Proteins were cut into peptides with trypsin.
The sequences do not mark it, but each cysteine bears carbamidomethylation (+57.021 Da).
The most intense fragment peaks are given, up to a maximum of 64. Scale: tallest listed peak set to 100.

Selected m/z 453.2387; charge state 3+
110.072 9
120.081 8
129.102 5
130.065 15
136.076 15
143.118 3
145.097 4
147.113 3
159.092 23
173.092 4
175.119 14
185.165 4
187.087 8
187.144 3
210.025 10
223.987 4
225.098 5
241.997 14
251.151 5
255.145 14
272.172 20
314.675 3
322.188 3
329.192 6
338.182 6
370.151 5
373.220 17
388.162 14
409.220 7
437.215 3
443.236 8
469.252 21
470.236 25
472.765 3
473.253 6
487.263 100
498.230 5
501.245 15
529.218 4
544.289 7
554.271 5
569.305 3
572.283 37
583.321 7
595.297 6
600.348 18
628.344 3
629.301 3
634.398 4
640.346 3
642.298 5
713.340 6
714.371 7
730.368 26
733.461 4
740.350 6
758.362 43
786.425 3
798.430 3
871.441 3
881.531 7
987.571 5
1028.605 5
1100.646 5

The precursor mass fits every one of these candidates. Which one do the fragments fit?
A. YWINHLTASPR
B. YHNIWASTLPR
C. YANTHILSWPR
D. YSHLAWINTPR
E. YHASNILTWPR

D, peptide YSHLAWINTPR. Matching the b and y ions to the spectrum gives 2 for A, 2 for B, 2 for C, 11 for D and 2 for E.

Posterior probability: 0.99
Ion assignments:
- y(1), 175.119
- y(2), 272.172
- y(3), 373.220
- y(4), 487.263
- y(5), 600.348
- y(6), 786.425
- b(3), 388.162
- b(4), 501.245
- b(5), 572.283
- b(6), 758.362
- b(7), 871.441
- y(2)-NH3, 255.145
- y(4)-H2O, 469.252
- y(4)-NH3, 470.236
- y(5)-NH3, 583.321
- b(3)-H2O, 370.151
- b(5)-H2O, 554.271
- b(6)-H2O, 740.350
- a(4), 473.253
- a(5), 544.289
- a(6), 730.368
- internal SH, 225.098
- internal HL, 251.151
- internal HLA, 322.188
- internal SHL, 338.182
- internal SHLA, 409.220
- imm. H, 110.072
- imm. Y, 136.076
- imm. W, 159.092